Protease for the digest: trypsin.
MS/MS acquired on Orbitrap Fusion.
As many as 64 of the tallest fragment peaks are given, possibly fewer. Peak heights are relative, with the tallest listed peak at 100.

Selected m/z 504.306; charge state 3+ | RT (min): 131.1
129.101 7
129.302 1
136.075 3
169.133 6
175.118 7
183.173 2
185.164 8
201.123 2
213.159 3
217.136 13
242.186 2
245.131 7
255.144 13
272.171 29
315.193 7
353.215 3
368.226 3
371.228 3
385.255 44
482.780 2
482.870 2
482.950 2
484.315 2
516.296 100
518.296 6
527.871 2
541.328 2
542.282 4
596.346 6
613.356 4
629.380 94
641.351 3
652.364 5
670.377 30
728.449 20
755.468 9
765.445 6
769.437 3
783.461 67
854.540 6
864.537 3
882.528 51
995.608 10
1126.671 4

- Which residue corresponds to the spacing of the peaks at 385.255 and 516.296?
  The residue mass of methionine (M) is 131.040, which matches the gap of 131.041.

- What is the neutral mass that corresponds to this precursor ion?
  It comes to 1509.896 Da, via (m/z − 1.00728) × 3.

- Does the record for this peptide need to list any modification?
  No, there is none to report.

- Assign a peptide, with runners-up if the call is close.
  KLELEGLVLMIPR
How sure: confident, 99%

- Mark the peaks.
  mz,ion
175.118,y1
185.164,internal-LV-CO
213.159,internal-LV
217.136,internal-LM-CO
242.186,b2
245.131,internal-LM
255.144,y2-NH3
272.171,y2
315.193,y5++
353.215,b3-H2O
368.226,y3-NH3
371.228,b3
385.255,y3
484.315,b4
516.296,y4
613.356,b5
629.380,y5
652.364,b6-H2O
670.377,b6
728.449,y6
755.468,a7
765.445,b7-H2O
783.461,b7
882.528,b8
995.608,b9

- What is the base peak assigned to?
  Ion: y4. m/z: 516.296. Corresponds to the last 4 residues (MIPR), charge 1+.

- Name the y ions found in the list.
  y1, y2, y3, y4, y5 and y6.